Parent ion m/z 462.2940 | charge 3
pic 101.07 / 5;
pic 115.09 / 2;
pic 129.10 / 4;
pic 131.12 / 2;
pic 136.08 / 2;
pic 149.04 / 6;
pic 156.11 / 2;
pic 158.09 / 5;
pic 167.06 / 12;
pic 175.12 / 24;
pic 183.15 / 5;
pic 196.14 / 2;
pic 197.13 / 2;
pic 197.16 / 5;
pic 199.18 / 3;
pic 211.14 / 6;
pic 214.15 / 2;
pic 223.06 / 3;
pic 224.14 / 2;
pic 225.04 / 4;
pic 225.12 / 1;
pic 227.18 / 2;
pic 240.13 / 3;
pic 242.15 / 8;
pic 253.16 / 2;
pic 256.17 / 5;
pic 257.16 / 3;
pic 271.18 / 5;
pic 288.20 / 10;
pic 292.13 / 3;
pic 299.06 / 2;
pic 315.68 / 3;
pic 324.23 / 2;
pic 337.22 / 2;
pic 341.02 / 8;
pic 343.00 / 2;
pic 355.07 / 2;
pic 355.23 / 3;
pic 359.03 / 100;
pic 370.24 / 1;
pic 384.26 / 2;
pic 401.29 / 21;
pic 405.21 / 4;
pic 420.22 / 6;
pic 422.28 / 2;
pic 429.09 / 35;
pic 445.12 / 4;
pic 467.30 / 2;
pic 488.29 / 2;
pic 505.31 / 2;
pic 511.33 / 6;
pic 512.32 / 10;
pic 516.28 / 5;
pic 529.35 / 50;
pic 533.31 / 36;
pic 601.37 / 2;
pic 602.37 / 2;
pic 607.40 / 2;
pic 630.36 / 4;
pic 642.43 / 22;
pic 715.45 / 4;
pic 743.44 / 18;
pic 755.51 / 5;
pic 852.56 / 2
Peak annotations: immonium Q = 101.07, immonium Y = 136.08, y1-NH3 = 158.09, y1 = 175.12, int. LP-CO = 183.15, int. LI-CO = 199.18, int. LP = 211.14, int. IQ-CO = 214.15, int. LI = 227.18, b2-NH3 = 240.13, int. IQ = 242.15, b2 = 257.16, y2-NH3 = 271.18, y2 = 288.20, int. QY = 292.13, b5++ = 315.68, int. LPL = 324.23, int. LIQ = 355.23, y3-NH3 = 384.26, y3 = 401.29, int. QYL = 405.21, b3 = 420.22, a4 = 505.31, y4-H2O = 511.33, y4-NH3 = 512.32, b4-NH3 = 516.28, y4 = 529.35, b4 = 533.31, a5 = 602.37, b5 = 630.36, y5 = 642.43, a6 = 715.45, b6 = 743.44, y6 = 755.51, y7 = 852.56
Ranking:
- KQYLPLIQLLR: 99%
Mods: none
Chemical formula: C66H113N17O15
Precursor mass error: -0.0 ppm
Bonds covered: 9 of 10
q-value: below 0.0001
Observed mass: 1383.860 Da

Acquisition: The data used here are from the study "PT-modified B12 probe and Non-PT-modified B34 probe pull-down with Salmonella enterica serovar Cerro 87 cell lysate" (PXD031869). The sample analysed here came from Salmonella enterica subsp. enterica serovar Cerro. The sample: strain: Cerro 87; material: cell lysate pull-down; medium: LB; treatment: PT-modified DNA probe B12 pull-down. The protein sample was treated with trypsin for digestion. These spectra were measured on Q Exactive.